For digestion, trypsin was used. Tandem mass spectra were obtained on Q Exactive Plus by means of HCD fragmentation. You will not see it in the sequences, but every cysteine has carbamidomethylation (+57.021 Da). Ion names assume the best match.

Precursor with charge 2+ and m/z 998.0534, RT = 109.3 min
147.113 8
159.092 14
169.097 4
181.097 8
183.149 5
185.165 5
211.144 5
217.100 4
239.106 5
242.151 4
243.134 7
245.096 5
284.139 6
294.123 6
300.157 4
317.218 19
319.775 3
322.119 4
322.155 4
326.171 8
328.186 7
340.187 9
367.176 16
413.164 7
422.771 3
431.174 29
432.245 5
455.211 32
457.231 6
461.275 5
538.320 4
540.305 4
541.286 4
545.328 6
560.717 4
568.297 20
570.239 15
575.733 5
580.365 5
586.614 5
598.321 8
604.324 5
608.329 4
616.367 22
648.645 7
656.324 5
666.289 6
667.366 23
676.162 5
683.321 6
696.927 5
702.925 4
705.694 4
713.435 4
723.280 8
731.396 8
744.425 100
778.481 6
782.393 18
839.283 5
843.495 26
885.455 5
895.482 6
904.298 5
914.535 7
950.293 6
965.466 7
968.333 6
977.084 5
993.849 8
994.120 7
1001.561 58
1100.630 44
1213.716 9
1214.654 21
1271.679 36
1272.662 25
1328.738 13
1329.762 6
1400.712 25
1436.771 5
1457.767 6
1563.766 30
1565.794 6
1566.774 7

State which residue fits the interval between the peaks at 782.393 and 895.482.
gap=113.089; residue=leucine or isoleucine (L/I); residue mass=113.084

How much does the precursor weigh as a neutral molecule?
1994.092 Da [(m/z − 1.00728) × 2].

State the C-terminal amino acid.
Lysine (K).

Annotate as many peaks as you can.
147.113 -> y1 +K; 461.275 -> y4 +SNI; 744.425 -> y7 +PSV; 843.495 -> y8 +V; 914.535 -> y9 +A; 1001.561 -> y10 +S; 1100.630 -> y11 +V; 1213.716 -> y12 +I; 1328.738 -> y13 +D; 1457.767 -> y14 +E; 328.186 -> b3 +VID; 538.320 -> b5 +PI; 667.366 -> b6 +E; 782.393 -> b7 +D; 895.482 -> b8 +I; 185.165 -> a2; 326.171 -> int(IDP); 340.187 -> int(PIE); 455.211 -> int(DPIE); 457.231 -> int(EDIV); 568.297 -> int(PIEDI); 598.321 -> int(PSVSNI)

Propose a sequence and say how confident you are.
- VIDPIEDIVSAVPSVSNIK | 0.99

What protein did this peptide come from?
Ankyrin repeat protein 1 (GL50803_004767, A0A644F929, Giardia intestinalis), residues 199 to 217.

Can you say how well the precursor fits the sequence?
Compared with the calculated m/z (998.0541), the error amounts to -0.7 ppm.